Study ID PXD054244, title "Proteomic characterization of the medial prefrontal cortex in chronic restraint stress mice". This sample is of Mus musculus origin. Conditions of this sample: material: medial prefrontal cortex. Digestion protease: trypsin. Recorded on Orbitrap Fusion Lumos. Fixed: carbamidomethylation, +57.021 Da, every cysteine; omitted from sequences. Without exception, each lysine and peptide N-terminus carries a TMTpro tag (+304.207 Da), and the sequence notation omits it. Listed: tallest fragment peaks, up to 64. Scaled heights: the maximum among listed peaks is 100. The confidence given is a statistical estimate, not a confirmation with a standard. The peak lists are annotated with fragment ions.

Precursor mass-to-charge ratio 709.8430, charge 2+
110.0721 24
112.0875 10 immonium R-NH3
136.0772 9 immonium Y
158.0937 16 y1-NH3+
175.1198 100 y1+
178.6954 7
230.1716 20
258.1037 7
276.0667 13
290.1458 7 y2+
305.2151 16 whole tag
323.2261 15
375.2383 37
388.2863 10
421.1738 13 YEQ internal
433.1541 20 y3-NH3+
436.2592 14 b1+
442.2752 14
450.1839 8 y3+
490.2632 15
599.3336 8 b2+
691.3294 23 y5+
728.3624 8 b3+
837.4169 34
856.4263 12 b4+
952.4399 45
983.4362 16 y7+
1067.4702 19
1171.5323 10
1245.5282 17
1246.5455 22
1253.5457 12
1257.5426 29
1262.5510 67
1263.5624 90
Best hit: MYEQLCDR, 99%
Modified residues: only the fixed ones
Formula: C53[13C]7H96N14[15N]2O19S2
Share of listed intensity explained: 36%
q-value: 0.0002
Taxon: Mus musculus
Precursor neutral mass: 1417.671 Da